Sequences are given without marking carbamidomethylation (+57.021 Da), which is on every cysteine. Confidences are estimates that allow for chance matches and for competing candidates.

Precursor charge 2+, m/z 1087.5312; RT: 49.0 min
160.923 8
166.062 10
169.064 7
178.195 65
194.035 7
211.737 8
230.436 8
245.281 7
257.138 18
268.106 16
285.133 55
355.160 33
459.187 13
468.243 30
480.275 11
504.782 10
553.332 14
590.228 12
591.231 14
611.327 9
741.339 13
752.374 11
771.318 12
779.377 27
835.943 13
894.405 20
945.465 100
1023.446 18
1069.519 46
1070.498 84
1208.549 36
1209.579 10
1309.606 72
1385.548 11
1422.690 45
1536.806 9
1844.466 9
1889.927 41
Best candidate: FHPEQLITGKEDAANNYAR - probable, 90%
PTMs: none | Formula: C95H144N28O31 | Theoretical neutral mass: 2173.0552 Da | Error: -3.4 ppm | Share of listed intensity explained: 54% | Backbone bonds with an ion: 7 of 18 | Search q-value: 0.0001 | Termini: one end was not made by the enzyme
Assigned peaks: 945.465 = y17^2, 1309.606 = y12, 285.133 = b2, 1422.690 = y13, 1889.927 = y17, 1208.549 = y11, 355.160 = internal PEQ, 468.243 = internal PEQL, 779.377 = y7, 894.405 = y8, 1023.446 = y9, 257.138 = a2, 752.374 = b6

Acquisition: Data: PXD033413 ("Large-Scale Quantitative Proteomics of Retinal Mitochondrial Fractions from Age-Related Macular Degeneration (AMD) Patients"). The sample was sourced from Homo sapiens. The sample: material: retinal pigment epithelium, organelle-enriched fraction; clinical group: no AMD (Minnesota Grading System stage 1). Digested with trypsin. What were the spectra measured on? Orbitrap Fusion Lumos.